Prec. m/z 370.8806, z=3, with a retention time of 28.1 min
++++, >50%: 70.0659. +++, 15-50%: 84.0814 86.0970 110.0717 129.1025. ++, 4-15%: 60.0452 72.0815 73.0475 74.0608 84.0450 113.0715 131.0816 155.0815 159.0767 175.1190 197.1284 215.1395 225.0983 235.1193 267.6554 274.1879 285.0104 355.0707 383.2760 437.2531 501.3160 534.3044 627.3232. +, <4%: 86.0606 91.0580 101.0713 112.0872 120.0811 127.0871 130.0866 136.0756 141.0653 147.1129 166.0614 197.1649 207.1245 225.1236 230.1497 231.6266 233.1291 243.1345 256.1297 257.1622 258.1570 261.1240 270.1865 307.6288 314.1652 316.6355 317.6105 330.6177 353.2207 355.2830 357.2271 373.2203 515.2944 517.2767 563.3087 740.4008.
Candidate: no confident match
Neutral mass: 1109.620 Da

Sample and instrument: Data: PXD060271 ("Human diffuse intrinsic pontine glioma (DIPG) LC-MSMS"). The origin of the sample is Homo sapiens. The sample: material: cells; extract: anti-Flag immunoprecipitation. The protease here was trypsin. Setup: Q Exactive HF, HCD.